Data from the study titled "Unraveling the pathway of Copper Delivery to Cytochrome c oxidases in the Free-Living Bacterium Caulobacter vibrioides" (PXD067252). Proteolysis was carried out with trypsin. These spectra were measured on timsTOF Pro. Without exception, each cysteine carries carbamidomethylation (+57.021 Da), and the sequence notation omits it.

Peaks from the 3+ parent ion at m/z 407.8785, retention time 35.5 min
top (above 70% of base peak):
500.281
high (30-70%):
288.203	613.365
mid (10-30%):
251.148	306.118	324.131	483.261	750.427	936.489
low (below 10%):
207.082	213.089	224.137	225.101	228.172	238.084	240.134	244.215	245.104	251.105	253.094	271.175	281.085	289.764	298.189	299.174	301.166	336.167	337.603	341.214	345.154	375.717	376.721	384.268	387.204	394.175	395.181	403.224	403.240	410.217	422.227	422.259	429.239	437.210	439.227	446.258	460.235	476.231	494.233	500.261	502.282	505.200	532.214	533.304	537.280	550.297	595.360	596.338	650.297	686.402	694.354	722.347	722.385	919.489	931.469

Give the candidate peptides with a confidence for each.
DGLADHLPDLR (prob. 99%)

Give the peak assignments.
288.203 y(2); 403.224 y(3); 500.281 y(4); 613.365 y(5); 750.427 y(6); 375.717 y(6)^2+; 936.489 y(8); 722.347 b(7); 271.175 y(2)-17; 483.261 y(4)-17; 595.360 y(5)-18; 596.338 y(5)-17; 460.235 y(8)-17^2+; 694.354 a(7); 213.089 PD internal; 251.148 HL internal; 253.094 DH internal; 324.131 ADH internal

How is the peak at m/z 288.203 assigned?
m/z 288.203: y(2), the last 2 residues (LR), charge 1+.